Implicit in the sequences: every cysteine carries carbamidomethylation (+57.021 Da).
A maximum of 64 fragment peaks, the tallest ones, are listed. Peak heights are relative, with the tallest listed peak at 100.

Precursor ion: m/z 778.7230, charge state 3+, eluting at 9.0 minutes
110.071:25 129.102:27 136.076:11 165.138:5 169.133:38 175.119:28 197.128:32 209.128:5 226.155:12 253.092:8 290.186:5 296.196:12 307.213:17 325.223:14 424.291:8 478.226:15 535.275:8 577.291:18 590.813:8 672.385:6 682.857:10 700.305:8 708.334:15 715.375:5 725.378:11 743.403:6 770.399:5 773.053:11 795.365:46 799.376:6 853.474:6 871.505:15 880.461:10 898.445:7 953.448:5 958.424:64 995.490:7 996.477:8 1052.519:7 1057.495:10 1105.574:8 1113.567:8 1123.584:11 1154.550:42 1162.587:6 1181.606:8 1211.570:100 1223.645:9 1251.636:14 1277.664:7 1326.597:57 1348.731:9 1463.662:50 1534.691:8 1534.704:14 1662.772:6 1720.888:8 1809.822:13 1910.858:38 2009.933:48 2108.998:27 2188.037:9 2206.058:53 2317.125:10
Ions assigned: 1211.570 -> y11; 958.424 -> y8; 1326.597 -> y12; 2206.058 -> y20; 1463.662 -> y13; 2009.933 -> y18; 795.365 -> y7; 1154.550 -> y10; 1910.858 -> y17; 169.133 -> PV-28 internal; 197.128 -> PV internal; 175.119 -> y1; 2108.998 -> y19; 110.071 -> immonium H; 577.291 -> y5; 307.213 -> b3-18; 478.226 -> y4; 708.334 -> y6; 871.505 -> b8; 325.223 -> b3; 1809.822 -> y16; 226.155 -> b2; 296.196 -> PVV internal; 1123.584 -> b10; 773.053 -> parent-17^3; 136.076 -> immonium Y; 1057.495 -> y9; 2188.037 -> y20-18; 1105.574 -> b10-18; 424.291 -> b4; 253.092 -> HD internal; 1534.691 -> y14; 590.813 -> b11^2; 1277.664 -> b12; 209.128 -> b2-17; 770.399 -> b14^2
Potential peptides: {"KPVVTFQAHDGPVYSMVSTDR": "very high"}
Formula: C103H160N28O32S | Error: -0.1 ppm | Share of listed intensity explained: 79% | Observed mass: 2333.147 Da | Stretches of unproven order: F6-Q7, S18-D20

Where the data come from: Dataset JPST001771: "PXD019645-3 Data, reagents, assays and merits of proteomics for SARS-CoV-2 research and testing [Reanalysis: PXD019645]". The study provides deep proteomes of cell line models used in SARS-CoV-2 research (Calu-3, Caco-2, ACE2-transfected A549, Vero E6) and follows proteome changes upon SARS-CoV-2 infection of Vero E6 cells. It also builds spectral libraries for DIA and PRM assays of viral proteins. The sample: material: cells. The protease here was trypsin. Data acquired on Orbitrap Fusion Lumos.